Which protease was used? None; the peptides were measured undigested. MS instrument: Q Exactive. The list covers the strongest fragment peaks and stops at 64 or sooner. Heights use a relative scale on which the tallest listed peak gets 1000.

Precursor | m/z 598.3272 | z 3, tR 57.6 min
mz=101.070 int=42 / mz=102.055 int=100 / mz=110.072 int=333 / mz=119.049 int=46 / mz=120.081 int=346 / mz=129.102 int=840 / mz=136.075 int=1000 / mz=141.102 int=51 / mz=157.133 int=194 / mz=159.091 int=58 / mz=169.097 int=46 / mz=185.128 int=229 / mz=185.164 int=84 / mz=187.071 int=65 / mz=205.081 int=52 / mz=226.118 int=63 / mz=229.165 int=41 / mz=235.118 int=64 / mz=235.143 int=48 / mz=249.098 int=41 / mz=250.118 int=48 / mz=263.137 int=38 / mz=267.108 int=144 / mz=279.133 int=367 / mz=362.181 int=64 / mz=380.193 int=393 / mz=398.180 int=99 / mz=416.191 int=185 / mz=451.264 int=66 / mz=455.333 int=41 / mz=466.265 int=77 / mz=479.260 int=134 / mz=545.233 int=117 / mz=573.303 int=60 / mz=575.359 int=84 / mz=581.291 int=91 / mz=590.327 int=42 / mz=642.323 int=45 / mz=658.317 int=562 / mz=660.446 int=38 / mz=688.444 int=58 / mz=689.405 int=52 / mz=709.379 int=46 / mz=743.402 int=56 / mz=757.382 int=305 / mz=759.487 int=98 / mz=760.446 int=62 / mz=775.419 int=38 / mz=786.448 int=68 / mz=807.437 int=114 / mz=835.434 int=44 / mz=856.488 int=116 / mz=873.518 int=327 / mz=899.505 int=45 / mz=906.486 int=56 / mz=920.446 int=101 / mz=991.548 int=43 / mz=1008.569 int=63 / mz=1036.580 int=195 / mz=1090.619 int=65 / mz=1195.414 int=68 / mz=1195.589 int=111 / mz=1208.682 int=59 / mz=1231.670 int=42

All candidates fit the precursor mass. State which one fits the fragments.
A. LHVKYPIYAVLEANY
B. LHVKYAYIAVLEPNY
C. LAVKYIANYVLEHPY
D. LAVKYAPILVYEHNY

Best fit: C
The b and y ion matches total 0 for A, 0 for B, 12 for C and 2 for D.

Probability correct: 99%
What each peak is: 279.133 = y(2), 416.191 = y(3), 545.233 = y(4), 658.317 = y(5), 757.382 = y(6), 920.446 = y(7), 185.128 = b(2), 575.359 = b(5), 688.444 = b(6), 759.487 = b(7), 873.518 = b(8), 1036.580 = b(9), 398.180 = y(3)-H2O, 856.488 = b(8)-NH3, 157.133 = a(2), 660.446 = a(6), 235.118 = internal HP, 235.143 = internal YV-CO, 249.098 = internal EH-H2O, 263.137 = internal YV, 267.108 = internal EH, 362.181 = internal LEH-H2O, 380.193 = internal LEH, 479.260 = internal VLEH, 102.055 = immonium E, 110.072 = immonium H, 136.075 = immonium Y